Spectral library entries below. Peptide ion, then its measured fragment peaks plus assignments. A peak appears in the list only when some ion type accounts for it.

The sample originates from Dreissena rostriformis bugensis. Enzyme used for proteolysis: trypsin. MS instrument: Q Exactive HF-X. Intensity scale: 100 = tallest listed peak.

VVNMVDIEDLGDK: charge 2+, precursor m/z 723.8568
1248.571   36% = y11
1185.586   10% = b11
1134.532   25% = y10
1003.493   64% = y9
904.427   79% = y8
789.397   32% = y7
676.313   28% = y6
547.271   28% = y5
473.190   13% = internal-DIED
460.189   11% = internal-NMVD
444.224   20% = b4
432.245   47% = y4
345.159   25% = internal-VNM
319.160   28% = y3
313.187   79% = b3
199.144   50% = b2
171.149   100% = a2
147.112   14% = y1
129.102   32% = y1-18
P(correct): 99%

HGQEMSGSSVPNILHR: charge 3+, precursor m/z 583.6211
1000.417   4% = b10
901.342   13% = b9
883.331   24% = b9-18
848.510   4% = y7
814.311   5% = b8
796.305   8% = b8-18
749.441   100% = y6
732.418   6% = y6-17
727.278   7% = b7
670.259   7% = b6
652.385   14% = y5
538.347   10% = y4
452.187   10% = b4
425.261   11% = y3
375.226   25% = y6^2
355.138   5% = b7-18^2
335.634   4% = b6^2
326.629   5% = b6-18^2
325.187   6% = internal-PNI
312.179   6% = y2
212.103   11% = internal-PN
186.088   4% = internal-GQ
175.119   24% = y1
110.071   13% = imm H
P(correct): 99%